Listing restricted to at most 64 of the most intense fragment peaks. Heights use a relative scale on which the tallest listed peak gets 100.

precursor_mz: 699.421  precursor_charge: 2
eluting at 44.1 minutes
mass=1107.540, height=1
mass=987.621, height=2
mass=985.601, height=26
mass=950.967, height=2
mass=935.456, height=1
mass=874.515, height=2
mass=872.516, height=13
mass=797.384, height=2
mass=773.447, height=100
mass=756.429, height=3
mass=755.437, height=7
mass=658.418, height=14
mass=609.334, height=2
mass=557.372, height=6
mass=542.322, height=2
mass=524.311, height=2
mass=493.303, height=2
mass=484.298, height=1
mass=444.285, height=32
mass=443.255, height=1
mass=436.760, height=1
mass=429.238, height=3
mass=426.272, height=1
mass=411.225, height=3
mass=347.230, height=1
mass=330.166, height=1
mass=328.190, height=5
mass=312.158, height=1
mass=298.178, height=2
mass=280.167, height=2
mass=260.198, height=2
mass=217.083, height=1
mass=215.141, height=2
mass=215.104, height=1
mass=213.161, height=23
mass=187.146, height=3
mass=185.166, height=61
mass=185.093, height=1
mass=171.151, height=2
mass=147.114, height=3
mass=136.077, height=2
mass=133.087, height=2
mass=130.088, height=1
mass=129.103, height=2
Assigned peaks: 147.11 y1+ | 260.20 y2+ | 347.23 y3+ | 444.29 y4+ | 557.37 y5+ | 658.42 y6+ | 773.45 y7+ | 872.52 y8+ | 436.76 y8++ | 985.60 y9+ | 493.30 y9++ | 130.09 y1-NH3+ | 426.27 y4-H2O+ | 755.44 y7-H2O+ | 484.30 y9-H2O++ | 129.10 a1+ | 185.09 internal PS | 185.17 internal LV-CO | 187.15 internal TL-CO | 213.16 internal LV | 215.10 internal VD | 215.14 internal TL | 217.08 internal DT | 280.17 internal LPS-H2O | 298.18 internal LPS | 312.16 internal DTL-H2O | 328.19 internal LVD | 330.17 internal DTL | 429.24 internal LVDT
Candidates, best first: {"[+43.0058]-LQKLVDTLPSIK": "good, 90%"}
Modifications: carbamylation on the N-terminus; Elemental formula: C63H112N16O19; Explained intensity: 93%; From protein: Carbonic anhydrase 5B, mitochondrial (CA5B, Q9Y2D0); Taxon: Homo sapiens; Residues the ladder does not order: L1-K3

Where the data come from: Taxon: Homo sapiens. Precursor fragmentation: HCD.